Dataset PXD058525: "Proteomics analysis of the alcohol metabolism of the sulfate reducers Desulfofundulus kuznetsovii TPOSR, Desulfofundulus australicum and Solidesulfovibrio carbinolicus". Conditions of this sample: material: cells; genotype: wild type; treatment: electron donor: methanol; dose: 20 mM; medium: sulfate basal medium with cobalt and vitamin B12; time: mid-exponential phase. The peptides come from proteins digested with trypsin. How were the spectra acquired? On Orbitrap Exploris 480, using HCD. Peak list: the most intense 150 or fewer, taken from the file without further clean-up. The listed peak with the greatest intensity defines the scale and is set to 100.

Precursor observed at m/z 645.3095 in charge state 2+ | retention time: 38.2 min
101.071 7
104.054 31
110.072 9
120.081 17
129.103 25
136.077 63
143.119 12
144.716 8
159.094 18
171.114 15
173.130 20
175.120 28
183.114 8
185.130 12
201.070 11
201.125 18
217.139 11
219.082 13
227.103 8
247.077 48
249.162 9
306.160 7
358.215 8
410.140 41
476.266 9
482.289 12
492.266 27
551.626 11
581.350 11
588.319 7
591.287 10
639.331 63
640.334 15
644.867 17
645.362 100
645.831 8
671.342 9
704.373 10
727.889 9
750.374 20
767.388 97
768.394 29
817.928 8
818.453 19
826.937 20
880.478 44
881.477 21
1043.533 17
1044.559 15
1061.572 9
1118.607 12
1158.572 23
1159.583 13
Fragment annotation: y1 +R (175.120); y2 +M (306.160); y4 +SV (492.266); y5 +F (639.331); y6 +Q (767.388); y7 +L (880.478); y8 +Y (1043.533); y9 +D (1158.572); b2 +MD (247.077); b3 +Y (410.140); y6-NH3 (750.374); a2 (219.082); immonium Q (101.071); immonium M (104.054); immonium F (120.081); immonium Y (136.077); y5 M+1 (640.334); y6 M+1 (768.394); y7 M+1 (881.477); y9 M+1 (1159.583)
Top hit: MDYLQFSVMR
Assignment confidence: 0.99
Molecular formula: C57H88N14O16S2
Backbone bonds with an ion: 8 of 9
From protein: Hydrogenase (C3Y92_00585, A0A4P6HHI9)
Measured neutral mass: 1288.604 Da
Order taken from the database: S7-V8